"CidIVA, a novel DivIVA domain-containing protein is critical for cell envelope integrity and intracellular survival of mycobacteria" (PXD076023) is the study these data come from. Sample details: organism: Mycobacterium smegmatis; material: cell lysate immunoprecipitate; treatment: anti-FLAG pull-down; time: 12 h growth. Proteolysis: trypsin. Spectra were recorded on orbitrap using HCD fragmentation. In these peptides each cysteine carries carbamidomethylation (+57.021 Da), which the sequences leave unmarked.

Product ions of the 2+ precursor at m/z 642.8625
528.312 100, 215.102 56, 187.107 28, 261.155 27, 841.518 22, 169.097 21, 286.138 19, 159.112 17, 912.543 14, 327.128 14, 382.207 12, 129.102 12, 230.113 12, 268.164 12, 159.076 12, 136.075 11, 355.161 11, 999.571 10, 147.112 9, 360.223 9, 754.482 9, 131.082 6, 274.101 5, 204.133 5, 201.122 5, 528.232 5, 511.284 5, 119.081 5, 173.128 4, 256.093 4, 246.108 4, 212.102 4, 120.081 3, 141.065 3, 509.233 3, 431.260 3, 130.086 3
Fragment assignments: y(1) +K 147.112; y(2) +N 261.155; y(3) +V 360.223; y(4) +A 431.260; y(5) +P 528.312; y(7) +LI 754.482; y(8) +S 841.518; y(9) +A 912.543; y(10) +S 999.571; b(2) +VD 215.102; b(3) +A 286.138; y(1)-18 129.102; y(1)-17 130.086; y(5)-17 511.284; b(4)-18 355.161; a(2) 187.107; int(AS-28) 131.082; int(AS-18) 141.065; int(AS) 159.076; int(PA) 169.097; int(SL-28) 173.128; int(SL) 201.122; int(ASA-18) 212.102; int(ASA) 230.113; int(SAS) 246.108; int(DAS-18) 256.093; int(PAV) 268.164; int(DAS) 274.101; int(PAVN) 382.207
Proposed peptide: VDASASLIPAVNK, probability 99%
Precursor error: +1.5 ppm; Share of listed intensity explained: 87%; Cleavages seen: 10 of 12; Neutral mass: 1283.710 Da